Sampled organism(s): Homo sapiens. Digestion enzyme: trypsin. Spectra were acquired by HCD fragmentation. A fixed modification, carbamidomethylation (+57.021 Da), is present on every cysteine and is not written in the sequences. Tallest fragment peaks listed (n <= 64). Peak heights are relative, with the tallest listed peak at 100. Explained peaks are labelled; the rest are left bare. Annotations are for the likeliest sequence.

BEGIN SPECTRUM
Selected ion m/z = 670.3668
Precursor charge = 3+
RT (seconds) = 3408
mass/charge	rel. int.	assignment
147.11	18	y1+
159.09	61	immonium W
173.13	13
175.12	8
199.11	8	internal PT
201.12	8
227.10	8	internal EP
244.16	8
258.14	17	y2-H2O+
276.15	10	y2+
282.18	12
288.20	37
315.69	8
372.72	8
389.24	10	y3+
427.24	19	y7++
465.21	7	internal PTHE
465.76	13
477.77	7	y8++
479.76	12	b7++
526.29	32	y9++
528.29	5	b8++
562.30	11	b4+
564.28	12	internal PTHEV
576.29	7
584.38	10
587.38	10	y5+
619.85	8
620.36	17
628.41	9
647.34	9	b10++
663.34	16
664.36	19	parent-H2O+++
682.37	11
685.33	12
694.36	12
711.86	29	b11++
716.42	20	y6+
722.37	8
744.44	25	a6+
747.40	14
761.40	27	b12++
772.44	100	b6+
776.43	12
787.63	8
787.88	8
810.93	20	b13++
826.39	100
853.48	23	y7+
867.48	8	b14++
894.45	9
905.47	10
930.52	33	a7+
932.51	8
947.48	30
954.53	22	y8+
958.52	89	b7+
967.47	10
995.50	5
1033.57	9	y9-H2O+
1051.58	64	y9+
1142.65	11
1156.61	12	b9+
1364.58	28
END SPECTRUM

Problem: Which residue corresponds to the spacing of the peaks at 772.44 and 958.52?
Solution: The gap equals 186.08 and corresponds to tryptophan (W), which has a residue mass of 186.08.

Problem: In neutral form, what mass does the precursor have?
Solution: M = (m/z − 1.00728) × 3 = 2008.079 Da.

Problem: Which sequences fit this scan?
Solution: YLREPLWPTHEVVLEK
Conf.: secure, 99%

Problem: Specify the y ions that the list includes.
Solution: y1, y2, y3, y5, y6, y7, y8 and y9.

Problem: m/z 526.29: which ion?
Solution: m/z 526.29 is assigned as y9++, that is, the last 9 residues (PTHEVVLEK), charge 2+.